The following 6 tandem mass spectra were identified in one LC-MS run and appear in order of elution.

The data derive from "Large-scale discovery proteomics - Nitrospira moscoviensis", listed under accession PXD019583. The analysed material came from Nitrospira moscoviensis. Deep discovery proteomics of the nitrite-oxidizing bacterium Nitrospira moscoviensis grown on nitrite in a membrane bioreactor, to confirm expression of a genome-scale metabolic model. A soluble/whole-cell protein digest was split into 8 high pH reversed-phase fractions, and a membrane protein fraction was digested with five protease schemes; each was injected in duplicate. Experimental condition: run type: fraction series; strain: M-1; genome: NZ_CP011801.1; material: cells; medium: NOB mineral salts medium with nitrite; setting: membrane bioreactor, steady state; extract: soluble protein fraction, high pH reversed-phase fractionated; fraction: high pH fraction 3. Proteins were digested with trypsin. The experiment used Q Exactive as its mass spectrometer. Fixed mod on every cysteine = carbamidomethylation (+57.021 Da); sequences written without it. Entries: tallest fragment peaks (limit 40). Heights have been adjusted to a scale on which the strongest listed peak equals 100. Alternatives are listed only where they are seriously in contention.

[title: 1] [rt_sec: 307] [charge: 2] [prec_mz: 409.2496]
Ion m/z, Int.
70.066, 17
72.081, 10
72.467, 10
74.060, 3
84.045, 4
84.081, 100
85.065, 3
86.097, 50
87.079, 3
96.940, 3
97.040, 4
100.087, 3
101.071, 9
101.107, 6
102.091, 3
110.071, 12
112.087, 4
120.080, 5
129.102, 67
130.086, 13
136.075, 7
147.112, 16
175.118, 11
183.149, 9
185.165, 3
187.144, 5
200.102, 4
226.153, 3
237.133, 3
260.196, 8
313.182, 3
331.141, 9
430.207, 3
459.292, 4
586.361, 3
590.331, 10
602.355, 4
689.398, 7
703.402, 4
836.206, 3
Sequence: KVMAQLK (99%)
Modifications: none
Calculated mass: 816.4891 Da
Share of listed intensity explained: 70%
Protein match: Alanine--tRNA ligase (alaS, A0A0K2GD80)
Ions assigned: y1+ = 147.112, y2+ = 260.196, y4+ = 459.292, y5+ = 590.331, y6+ = 689.398, y1-H2O+ = 129.102, y1-NH3+ = 130.086, a1+ = 101.107, MAQ internal = 331.141, VMAQ internal = 430.207, immonium V = 72.081, immonium Q-NH3 = 84.045, immonium K-NH3 = 84.081, immonium L/I = 86.097, immonium Q = 101.071

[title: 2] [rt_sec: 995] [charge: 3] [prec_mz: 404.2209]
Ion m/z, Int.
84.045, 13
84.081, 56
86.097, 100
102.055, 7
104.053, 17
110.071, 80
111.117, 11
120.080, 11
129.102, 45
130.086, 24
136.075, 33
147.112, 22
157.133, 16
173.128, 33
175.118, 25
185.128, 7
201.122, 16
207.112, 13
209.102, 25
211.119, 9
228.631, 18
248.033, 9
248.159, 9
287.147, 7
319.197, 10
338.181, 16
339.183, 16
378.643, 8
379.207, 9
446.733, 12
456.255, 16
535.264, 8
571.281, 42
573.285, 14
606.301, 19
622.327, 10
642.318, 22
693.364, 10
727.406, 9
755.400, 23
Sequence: ARVEDALHATK (99%)
Modifications: none
Calculated mass: 1209.6466 Da
Share of listed intensity explained: 66%
Protein match: Chaperonin GroEL (groEL, A0A0K2G9S5)
Ions assigned: y1+ = 147.112, y2+ = 248.159, y3+ = 319.197, b4+ = 456.255, b4++ = 228.631, b5+ = 571.281, b6+ = 642.318, b7+ = 755.400, b8++ = 446.733, y1-H2O+ = 129.102, y1-NH3+ = 130.086, b2-NH3+ = 211.119, a7+ = 727.406, AL-CO internal = 157.133, AL internal = 185.128, HA internal = 209.102, immonium E-H2O = 84.045, immonium K-NH3 = 84.081, immonium L/I = 86.097, immonium E = 102.055, immonium H = 110.071

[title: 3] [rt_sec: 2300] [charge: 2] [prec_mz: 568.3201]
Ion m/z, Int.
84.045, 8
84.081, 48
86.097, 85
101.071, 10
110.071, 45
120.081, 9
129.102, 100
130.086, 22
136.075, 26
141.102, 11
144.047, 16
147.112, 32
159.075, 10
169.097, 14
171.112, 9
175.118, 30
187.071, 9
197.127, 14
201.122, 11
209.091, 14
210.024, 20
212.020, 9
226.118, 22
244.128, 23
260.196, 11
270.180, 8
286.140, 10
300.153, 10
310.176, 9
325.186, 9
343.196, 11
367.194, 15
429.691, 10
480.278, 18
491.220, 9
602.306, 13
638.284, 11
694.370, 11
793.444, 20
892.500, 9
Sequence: DKVVVDIGYK (99%)
Modifications: none
Calculated mass: 1134.6285 Da
Share of listed intensity explained: 61%
Protein match: Small ribosomal subunit protein bS1 (rpsA, A0A0K2G782)
Ions assigned: y1+ = 147.112, y2+ = 310.176, y3+ = 367.194, y4+ = 480.278, y6+ = 694.370, y7+ = 793.444, y8+ = 892.500, b2+ = 244.128, b3+ = 343.196, y1-H2O+ = 129.102, y1-NH3+ = 130.086, b2-H2O+ = 226.118, b3-H2O+ = 325.186, IG internal = 171.112, DIG internal = 286.140, immonium K-NH3 = 84.081, immonium L/I = 86.097, immonium Y = 136.075

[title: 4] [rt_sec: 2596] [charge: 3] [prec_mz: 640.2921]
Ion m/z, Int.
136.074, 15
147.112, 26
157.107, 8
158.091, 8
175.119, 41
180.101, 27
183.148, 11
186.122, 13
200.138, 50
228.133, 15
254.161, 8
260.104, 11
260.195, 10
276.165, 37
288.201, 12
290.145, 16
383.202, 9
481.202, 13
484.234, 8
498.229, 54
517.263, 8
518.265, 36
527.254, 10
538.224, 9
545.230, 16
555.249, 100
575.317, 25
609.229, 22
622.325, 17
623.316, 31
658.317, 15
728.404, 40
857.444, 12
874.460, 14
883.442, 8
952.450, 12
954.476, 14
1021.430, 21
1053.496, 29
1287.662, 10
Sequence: WLRPSEGGANELGM[Oxidation]DDR (90%)
Modifications: oxidation on M14
Calculated mass: 1917.8639 Da
Share of listed intensity explained: 19%
Protein match: Uncharacterized protein (NITMOv2_2883, A0A0K2GEK4)
Ions assigned: y1+ = 175.119, y2+ = 290.145, y5+ = 609.229, b8+ = 883.442, b9+ = 954.476, y1-H2O+ = 157.107, y1-NH3+ = 158.091, y5-CH4SO+ = 545.230, y6-CH4SO+ = 658.317, y10-H2O++ = 538.224

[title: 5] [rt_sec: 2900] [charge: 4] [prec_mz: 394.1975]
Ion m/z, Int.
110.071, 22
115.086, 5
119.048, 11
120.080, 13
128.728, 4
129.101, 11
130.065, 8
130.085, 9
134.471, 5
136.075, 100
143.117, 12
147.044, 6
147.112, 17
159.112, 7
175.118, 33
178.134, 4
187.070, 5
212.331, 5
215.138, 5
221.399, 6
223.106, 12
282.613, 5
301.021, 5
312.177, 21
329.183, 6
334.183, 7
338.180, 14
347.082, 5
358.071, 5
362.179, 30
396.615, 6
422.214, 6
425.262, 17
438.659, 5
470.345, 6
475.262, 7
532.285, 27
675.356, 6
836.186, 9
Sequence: EIHIGYADSYIHR (90%)
Modifications: none
Calculated mass: 1572.7685 Da
Share of listed intensity explained: 61%
Protein match: Indoleamine 2,3-dioxygenase (NITMOv2_0702, A0A0K2G855)
Ions assigned: y1+ = 175.118, y2+ = 312.177, y3+ = 425.262, y5+ = 675.356, y5++ = 338.180, y5-H2O++ = 329.183, y7-H2O++ = 422.214, b3-H2O+ = 362.179, b4-H2O+ = 475.262, b5-H2O+ = 532.285, a2+ = 215.138, AD internal = 187.070, immonium H = 110.071, immonium Y = 136.075

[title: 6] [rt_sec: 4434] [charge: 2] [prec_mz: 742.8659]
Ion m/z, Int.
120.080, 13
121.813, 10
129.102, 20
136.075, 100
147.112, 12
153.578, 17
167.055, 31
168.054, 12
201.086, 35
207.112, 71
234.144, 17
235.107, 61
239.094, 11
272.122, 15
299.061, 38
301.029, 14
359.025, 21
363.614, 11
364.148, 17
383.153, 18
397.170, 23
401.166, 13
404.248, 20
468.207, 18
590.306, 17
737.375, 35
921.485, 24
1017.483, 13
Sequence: YAEAEAIFADAVSK (99%)
Modifications: none
Calculated mass: 1483.7195 Da
Share of listed intensity explained: 63%
Protein match: Uncharacterized protein (NITMOv2_4807, A0A0K2GJP3)
Ions assigned: y1+ = 147.112, y2+ = 234.144, y4+ = 404.248, y6+ = 590.306, y7+ = 737.375, b2+ = 235.107, b3+ = 364.148, y1-H2O+ = 129.102, a2+ = 207.112, AE internal = 201.086, AEA internal = 272.122, AEAE internal = 401.166, immonium F = 120.080, immonium Y = 136.075